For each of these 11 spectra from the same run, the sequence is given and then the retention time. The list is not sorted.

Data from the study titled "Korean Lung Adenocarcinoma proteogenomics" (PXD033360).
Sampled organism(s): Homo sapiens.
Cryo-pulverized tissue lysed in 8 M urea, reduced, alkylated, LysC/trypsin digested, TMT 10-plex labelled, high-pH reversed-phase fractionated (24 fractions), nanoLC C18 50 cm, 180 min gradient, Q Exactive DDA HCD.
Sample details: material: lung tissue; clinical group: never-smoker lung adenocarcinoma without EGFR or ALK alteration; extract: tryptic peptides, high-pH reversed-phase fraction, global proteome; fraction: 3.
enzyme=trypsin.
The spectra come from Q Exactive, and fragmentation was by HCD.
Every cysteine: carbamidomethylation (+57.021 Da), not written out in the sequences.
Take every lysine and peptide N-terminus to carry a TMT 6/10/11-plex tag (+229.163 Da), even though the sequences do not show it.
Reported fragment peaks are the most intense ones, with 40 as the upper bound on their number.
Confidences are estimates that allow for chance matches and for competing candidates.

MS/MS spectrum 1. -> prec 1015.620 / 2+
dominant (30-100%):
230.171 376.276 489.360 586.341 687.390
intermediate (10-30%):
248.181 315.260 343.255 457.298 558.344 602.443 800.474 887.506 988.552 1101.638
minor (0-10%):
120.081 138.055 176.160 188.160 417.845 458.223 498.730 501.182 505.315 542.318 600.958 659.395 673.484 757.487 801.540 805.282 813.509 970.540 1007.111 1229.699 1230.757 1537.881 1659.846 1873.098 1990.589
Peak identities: intact tag at 230.171; a1+ at 315.260; b1+ at 343.255; y1+ at 376.276; b2+ at 457.298; int(NETI) at 458.223; y2+ at 489.360; a3+ at 558.344; b3+ at 586.341; y3+ at 602.443; a4+ at 659.395; y4+ at 673.484; b4+ at 687.390; b5+ at 800.474; y5+ at 801.540; b6+ at 887.506; b7-H2O+ at 970.540; b7+ at 988.552; precursor-NH3++ at 1007.111; b8+ at 1101.638; b9+ at 1229.699; y9+ at 1230.757
Shortlist:
1. LNETISTLQQAILK 99%
RT (min): 171.7

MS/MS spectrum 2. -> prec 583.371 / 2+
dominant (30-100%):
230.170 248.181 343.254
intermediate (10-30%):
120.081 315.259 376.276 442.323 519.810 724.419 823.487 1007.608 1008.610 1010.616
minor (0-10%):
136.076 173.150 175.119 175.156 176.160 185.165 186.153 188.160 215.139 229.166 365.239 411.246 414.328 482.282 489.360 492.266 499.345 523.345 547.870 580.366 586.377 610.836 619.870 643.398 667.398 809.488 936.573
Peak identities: F immonium at 120.081; intact tag at 230.170; a1+ at 315.259; b1+ at 343.254; y1+ at 376.276; a2+ at 414.328; b2+ at 442.323; b3+ at 499.345; y2+ at 523.345; y3+ at 580.366; b4+ at 586.377; b5+ at 643.398; y4+ at 667.398; y5+ at 724.419; y6+ at 823.487
Shortlist:
1. LVGSGFK 99%
RT (min): 127.3

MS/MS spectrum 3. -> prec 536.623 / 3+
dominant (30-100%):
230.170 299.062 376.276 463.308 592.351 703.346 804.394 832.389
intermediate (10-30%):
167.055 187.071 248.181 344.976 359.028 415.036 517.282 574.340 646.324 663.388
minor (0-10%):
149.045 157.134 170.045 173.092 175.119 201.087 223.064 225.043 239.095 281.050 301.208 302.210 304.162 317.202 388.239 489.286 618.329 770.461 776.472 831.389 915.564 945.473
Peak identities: int(AE-CO) at 173.092; int(EG) at 187.071; int(AE) at 201.087; intact tag at 230.170; b1+ at 317.202; y1+ at 376.276; b2+ at 388.239; y2+ at 463.308; a3+ at 489.286; b3+ at 517.282; y3-H2O+ at 574.340; y3+ at 592.351; a4+ at 618.329; b4+ at 646.324; y4+ at 663.388; b5+ at 703.346; y5+ at 776.472; a6+ at 804.394; b6+ at 832.389; b7+ at 945.473
Shortlist:
1. SAEEGELAESK 99%
RT (min): 99.4

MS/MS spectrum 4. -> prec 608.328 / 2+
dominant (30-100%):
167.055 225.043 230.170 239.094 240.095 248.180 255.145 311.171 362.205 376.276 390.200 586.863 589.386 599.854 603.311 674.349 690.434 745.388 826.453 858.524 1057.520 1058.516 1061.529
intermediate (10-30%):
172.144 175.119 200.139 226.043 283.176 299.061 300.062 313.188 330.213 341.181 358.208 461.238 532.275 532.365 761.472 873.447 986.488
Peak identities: y1+ at 175.119; intact tag at 230.170; y2-NH3+ at 255.145; a1+ at 362.205; b1+ at 390.200; b2+ at 461.238; b3+ at 532.275; b4+ at 603.311; b5+ at 674.349; b6+ at 745.388; y9+ at 826.453; b7+ at 873.447
Shortlist:
1. CAAAAAQAPR 99%
RT (min): 71.0

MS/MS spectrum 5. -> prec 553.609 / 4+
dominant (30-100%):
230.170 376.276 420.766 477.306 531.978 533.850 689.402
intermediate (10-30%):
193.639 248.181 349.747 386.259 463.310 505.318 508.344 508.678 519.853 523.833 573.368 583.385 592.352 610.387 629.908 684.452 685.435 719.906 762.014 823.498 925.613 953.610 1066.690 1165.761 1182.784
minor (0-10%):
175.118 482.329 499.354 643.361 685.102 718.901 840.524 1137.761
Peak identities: b1++ at 193.639; intact tag at 230.170; y1+ at 376.276; b5++ at 420.766; b6++ at 477.306; b2-NH3+ at 482.329; b2+ at 499.354; y2+ at 505.318; b9+++ at 508.344; b9+++ 13C at 508.678; y5++ at 523.833; b7++ at 533.850; y6++ at 573.368; b8++ at 583.385; y3+ at 592.352; b3-NH3+ at 610.387; y7++ at 629.908; y4+ at 689.402; b9++ at 762.014; b5-NH3+ at 823.498; b5+ at 840.524; a6+ at 925.613; b6+ at 953.610; b7+ at 1066.690; a8+ at 1137.761; b8+ at 1165.761
Shortlist:
1. RLQVNLLVKPSEK 99%
RT (min): 126.1

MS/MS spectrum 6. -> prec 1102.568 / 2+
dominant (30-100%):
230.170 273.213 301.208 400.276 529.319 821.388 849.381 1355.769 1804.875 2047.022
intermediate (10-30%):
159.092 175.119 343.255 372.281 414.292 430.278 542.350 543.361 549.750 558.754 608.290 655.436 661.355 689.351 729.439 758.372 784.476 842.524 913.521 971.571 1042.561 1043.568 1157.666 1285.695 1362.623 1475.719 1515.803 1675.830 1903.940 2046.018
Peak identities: W immonium at 159.092; y1+ at 175.119; intact tag at 230.170; a1+ at 273.213; b1+ at 301.208; a2+ at 372.281; b2+ at 400.276; y4+ at 430.278; b3+ at 529.319; y5+ at 543.361; a4+ at 661.355; b4+ at 689.351; y6+ at 729.439; a5+ at 821.388; y7+ at 842.524; b5+ at 849.381; y8+ at 971.571; y10+ at 1157.666; y12+ at 1355.769; b10+ at 1362.623; b11+ at 1475.719; y13+ at 1515.803; y14+ at 1675.830; y15+ at 1804.875; y16+ at 1903.940
Shortlist:
1. AVECCPTSVELWLALAR 90%
RT (min): 172.4

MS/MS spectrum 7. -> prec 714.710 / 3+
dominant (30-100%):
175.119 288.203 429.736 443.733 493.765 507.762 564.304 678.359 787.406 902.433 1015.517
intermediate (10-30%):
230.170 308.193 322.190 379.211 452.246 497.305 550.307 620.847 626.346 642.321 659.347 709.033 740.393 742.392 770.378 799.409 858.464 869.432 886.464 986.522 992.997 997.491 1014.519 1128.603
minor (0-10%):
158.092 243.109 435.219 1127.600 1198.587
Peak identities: y1-NH3+ at 158.092; y1+ at 175.119; intact tag at 230.170; int(QN) at 243.109; y2+ at 288.203; b3++ at 322.190; b4++ at 379.211; b5-NH3++ at 435.219; b5++ at 443.733; b2-NH3+ at 497.305; b6++ at 507.762; b7++ at 564.304; b8++ at 620.847; b3-NH3+ at 626.346; y5-NH3+ at 642.321; y5+ at 659.347; b9++ at 678.359; precursor-NH3+++ at 709.033; b4-NH3+ at 740.393; b10++ at 742.392; y6-NH3+ at 770.378; y6+ at 787.406; b11++ at 799.409; a5+ at 858.464; b5-NH3+ at 869.432; b5+ at 886.464; y7+ at 902.433; a6+ at 986.522; b6-NH3+ at 997.491; b6+ at 1014.519; y8+ at 1015.517; b7+ at 1127.600; y9+ at 1128.603
Shortlist:
1. RQENEQLLDQNQEIR 99%
RT (min): 93.8

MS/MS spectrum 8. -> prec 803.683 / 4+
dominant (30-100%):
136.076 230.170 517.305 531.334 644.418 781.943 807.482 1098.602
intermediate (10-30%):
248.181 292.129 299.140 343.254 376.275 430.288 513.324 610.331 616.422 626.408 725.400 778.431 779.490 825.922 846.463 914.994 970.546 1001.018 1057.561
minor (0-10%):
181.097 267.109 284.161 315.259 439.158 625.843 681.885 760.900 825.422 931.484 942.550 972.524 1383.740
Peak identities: Y immonium at 136.076; intact tag at 230.170; int(HE) at 267.109; int(YQ) at 292.129; a1+ at 315.259; b1+ at 343.254; y1+ at 376.275; b2+ at 430.288; int(GDHE) at 439.158; b3-H2O+ at 513.324; y6++ at 517.305; b3+ at 531.334; y13+++ at 610.331; a4+ at 616.422; b4-H2O+ at 626.408; b4+ at 644.418; y9++ at 681.885; y10++ at 725.400; b11++ at 760.900; y4+ at 778.431; a5+ at 779.490; y11++ at 781.943; b5+ at 807.482; b12++ at 825.422; b12++ 13C at 825.922; y12++ at 846.463; y13++ at 914.994; a6+ at 942.550; b6+ at 970.546; y15++ at 1001.018; y16++ at 1057.561; b7+ at 1098.602; b10+ at 1383.740
Shortlist:
1. ISTLYYQLGDHELSLSEVRECLK 99%
RT (min): 159.2

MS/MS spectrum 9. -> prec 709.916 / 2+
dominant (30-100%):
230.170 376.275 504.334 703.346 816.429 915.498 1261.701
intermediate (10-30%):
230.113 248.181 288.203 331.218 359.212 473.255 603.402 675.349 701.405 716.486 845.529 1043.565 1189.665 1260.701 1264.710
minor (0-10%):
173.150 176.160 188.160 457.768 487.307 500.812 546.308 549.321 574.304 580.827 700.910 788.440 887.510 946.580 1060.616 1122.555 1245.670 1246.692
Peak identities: intact tag at 230.170; a1+ at 331.218; b1+ at 359.212; y1+ at 376.275; b2+ at 473.255; y2-NH3+ at 487.307; y2+ at 504.334; a3+ at 546.308; b3+ at 574.304; y3+ at 603.402; a4+ at 675.349; precursor-H2O++ at 700.910; precursor-NH3++ at 701.405; b4+ at 703.346; y4+ at 716.486; b5+ at 816.429; y5+ at 845.529; b6+ at 915.498; y6+ at 946.580; b7+ at 1043.565; y7+ at 1060.616
Shortlist:
1. ENTELVQK 99%
RT (min): 101.9

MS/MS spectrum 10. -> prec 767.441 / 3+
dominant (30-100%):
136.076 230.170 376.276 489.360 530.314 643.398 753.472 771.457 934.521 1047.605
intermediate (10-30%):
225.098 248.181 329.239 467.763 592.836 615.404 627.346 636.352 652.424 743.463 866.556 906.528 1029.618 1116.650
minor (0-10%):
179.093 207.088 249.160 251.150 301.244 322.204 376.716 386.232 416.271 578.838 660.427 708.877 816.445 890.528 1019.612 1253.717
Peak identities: Y immonium at 136.076; int(HS-H2O) at 207.088; int(HS) at 225.098; intact tag at 230.170; int(LH) at 251.150; a1+ at 301.244; b1+ at 329.239; y1+ at 376.276; b2+ at 416.271; y2+ at 489.360; b3+ at 530.314; b8++ at 592.836; a4+ at 615.404; b9++ at 636.352; b4+ at 643.398; y3+ at 652.424; b10-H2O++ at 708.877; a5+ at 743.463; y4+ at 753.472; b5+ at 771.457; y5+ at 866.556; a6+ at 906.528; b6+ at 934.521; a7+ at 1019.612; y6+ at 1029.618; b7+ at 1047.605; y7+ at 1116.650; y8+ at 1253.717
Shortlist:
1. VSNLQYLHSYLTYIK 99%
RT (min): 159.9

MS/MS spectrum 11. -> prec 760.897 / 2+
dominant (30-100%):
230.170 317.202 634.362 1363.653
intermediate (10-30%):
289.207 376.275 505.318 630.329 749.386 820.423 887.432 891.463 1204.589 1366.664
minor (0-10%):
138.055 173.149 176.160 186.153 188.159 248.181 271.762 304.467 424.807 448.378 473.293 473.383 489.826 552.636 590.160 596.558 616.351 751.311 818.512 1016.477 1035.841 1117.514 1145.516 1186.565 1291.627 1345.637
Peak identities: intact tag at 230.170; a1+ at 289.207; b1+ at 317.202; y1+ at 376.275; a3+ at 473.293; y2+ at 505.318; y3-H2O+ at 616.351; b4+ at 630.329; y3+ at 634.362; y4+ at 749.386; y5+ at 820.423; b7+ at 887.432; y6+ at 891.463; b8+ at 1016.477; a9+ at 1117.514; b9+ at 1145.516; y9+ at 1204.589
Shortlist:
1. SPSEAADEEK 99%
RT (min): 83.8